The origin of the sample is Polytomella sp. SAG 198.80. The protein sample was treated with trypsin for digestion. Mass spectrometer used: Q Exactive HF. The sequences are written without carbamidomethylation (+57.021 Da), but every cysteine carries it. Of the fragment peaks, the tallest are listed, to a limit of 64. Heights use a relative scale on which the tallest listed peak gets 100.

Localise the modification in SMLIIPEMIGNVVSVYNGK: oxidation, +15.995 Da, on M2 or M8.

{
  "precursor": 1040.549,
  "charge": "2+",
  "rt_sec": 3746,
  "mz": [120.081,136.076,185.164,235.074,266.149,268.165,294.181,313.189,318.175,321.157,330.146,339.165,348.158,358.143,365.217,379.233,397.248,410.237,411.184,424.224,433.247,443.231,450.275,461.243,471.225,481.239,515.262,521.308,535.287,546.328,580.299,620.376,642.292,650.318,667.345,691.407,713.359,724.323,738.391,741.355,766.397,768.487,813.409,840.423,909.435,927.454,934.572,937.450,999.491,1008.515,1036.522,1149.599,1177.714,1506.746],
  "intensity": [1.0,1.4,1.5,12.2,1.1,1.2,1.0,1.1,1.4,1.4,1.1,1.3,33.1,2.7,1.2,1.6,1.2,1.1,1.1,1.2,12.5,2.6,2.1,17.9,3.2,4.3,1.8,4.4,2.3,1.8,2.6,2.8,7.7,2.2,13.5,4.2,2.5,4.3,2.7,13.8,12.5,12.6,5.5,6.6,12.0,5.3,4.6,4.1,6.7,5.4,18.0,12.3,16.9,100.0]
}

With the modification on M2 there is a fit to b3 at 348.158, b4 at 461.243 and y14 at 1506.746; with it on M8 there is not. It sits on M2: SM(ox)LIIPEMIGNVVSVYNGK.

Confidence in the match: high
Peak annotations: y3 = 318.18 | y4 = 481.24 | y5 = 580.30 | y6 = 667.35 | y7 = 766.40 | y10 = 1036.52 | y14 = 1506.75 | b2 = 235.07 | b3 = 348.16 | b4 = 461.24 | y6-NH3 = 650.32 | b3-H2O = 330.15 | b4-H2O = 443.23 | a4 = 433.25 | PEM internal = 358.14 | IPEM internal = 471.23 | PEMIGN internal = 642.29 | immonium Y = 136.08